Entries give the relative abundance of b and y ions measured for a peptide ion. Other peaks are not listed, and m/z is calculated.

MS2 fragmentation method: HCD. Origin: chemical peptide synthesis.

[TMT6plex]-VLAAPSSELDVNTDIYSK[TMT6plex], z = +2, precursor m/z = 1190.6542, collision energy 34
329.239 450 b1
376.276 160 y1
442.323 440 b2
463.308 210 y2
513.360 769 b3
584.397 999 b4
626.371 240 y3
681.450 20 b5
739.455 270 y4
768.482 40 b6
854.482 70 y5
855.514 40 b7
898.959 40 y14^2+
934.478 20 y15^2+
955.530 70 y6
984.556 70 b8
1069.573 130 y7
1097.640 40 b9
1168.641 170 y8
1212.667 120 b10
1283.668 60 y9
1311.736 40 b11
1396.752 30 y10
1425.779 20 b12
1525.795 20 y11
1526.826 10 b13
1612.827 20 y12
1641.853 40 b14
1699.859 10 y13
1796.911 130 y14
1867.949 30 y15
1938.986 10 y16

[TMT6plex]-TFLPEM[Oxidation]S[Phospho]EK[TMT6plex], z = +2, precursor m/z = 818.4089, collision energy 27
331.218 220 b1
376.276 240 y1
478.286 280 b2
505.318 350 y2
523.227 50 y6^2+
591.370 999 b3
672.317 40 y3
964.501 30 b6
1045.447 290 y6
1158.531 40 y7
1305.600 30 y8

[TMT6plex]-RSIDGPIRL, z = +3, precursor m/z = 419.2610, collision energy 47
132.102 40 y1
193.639 669 b1^2+
237.155 350 b2^2+
249.674 50 y4^2+
278.184 20 y5^2+
288.203 270 y2
293.697 70 b3^2+
351.211 999 b4^2+
379.722 709 b5^2+
386.271 50 b1
401.287 110 y3
473.303 110 b2
498.340 50 y4
555.361 200 y5
586.387 20 b3
670.388 40 y6
701.414 40 b4
758.436 50 b5
783.472 10 y7

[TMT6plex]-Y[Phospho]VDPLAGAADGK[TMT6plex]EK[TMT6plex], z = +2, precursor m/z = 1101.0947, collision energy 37
376.276 200 y1
473.200 250 b1
505.318 60 y2
572.268 90 b2
617.364 20 y8^2+
652.882 40 y9^2+
687.295 999 b3
757.951 270 y11^2+
784.348 20 b4
848.939 20 b12^2+
862.576 20 y3
864.998 30 y13^2+
897.432 110 b5
913.461 20 b13^2+
919.598 490 y4
968.469 70 b6
1025.491 30 b7
1034.625 70 y5
1096.528 30 b8
1105.662 70 y6
1176.699 50 y7
1233.720 130 y8
1282.592 110 b10
1304.757 80 y9
1514.894 410 y11
1629.921 40 y12
1728.990 20 y13

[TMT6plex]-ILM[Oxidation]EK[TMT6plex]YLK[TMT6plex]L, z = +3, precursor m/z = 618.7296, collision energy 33
343.254 999 b1
456.338 296 b2
489.360 185 y2
545.341 351 b5^2+
602.444 296 y3
603.374 74 b3
626.407 370 y6^2+
626.872 278 b6^2+
683.414 204 b7^2+
699.925 204 y7^2+
732.416 185 b4
756.467 611 y8^2+
765.507 204 y4

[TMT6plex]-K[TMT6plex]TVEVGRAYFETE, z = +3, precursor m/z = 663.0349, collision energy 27
148.060 545 y1
249.108 999 y2
294.218 400 b1^2+
344.742 363 b2^2+
378.151 73 y3
394.276 799 b3^2+
458.797 654 b4^2+
508.331 200 b5^2+
525.219 36 y4
536.842 73 b6^2+
587.428 73 b1
614.893 127 b7^2+
650.411 91 b8^2+
731.943 164 b9^2+
805.477 164 b10^2+
869.998 745 b11^2+
920.522 218 b12^2+
972.442 73 y8
1071.510 182 y9
1200.553 236 y10
1299.622 73 y11
1400.669 55 y12

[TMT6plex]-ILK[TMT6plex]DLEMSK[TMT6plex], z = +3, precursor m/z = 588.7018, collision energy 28
343.254 140 b1
376.276 90 y1
407.302 90 b3^2+
456.338 50 b2
463.308 120 y2
464.815 999 b4^2+
521.357 170 b5^2+
585.879 370 b6^2+
594.348 180 y3
651.399 110 b7^2+
654.883 60 y7^2+
694.915 40 b8^2+
711.426 160 y8^2+
723.391 110 y4
836.475 250 y5

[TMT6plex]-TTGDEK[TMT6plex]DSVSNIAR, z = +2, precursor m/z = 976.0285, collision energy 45
175.119 669 y1
246.156 120 y2
331.218 270 b1
359.240 100 y3
432.266 110 b2
473.283 140 y4
489.287 50 b3
560.315 140 y5
603.324 230 b7^2+
604.314 430 b4
646.840 80 b8^2+
659.383 100 y6
674.375 30 y10^2+
696.375 30 b9^2+
733.357 130 b5
739.891 30 b10^2+
746.416 999 y7
796.912 80 b11^2+
861.442 130 y8
1205.641 100 b7
1347.743 120 y10

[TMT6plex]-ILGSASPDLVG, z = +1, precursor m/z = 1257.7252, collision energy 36
343.254 999 b1
456.338 470 b2
500.271 40 y5
513.360 500 b3
600.392 639 b4
671.429 470 b5
758.461 370 b6
855.514 180 b7
970.541 230 b8
1083.625 30 b9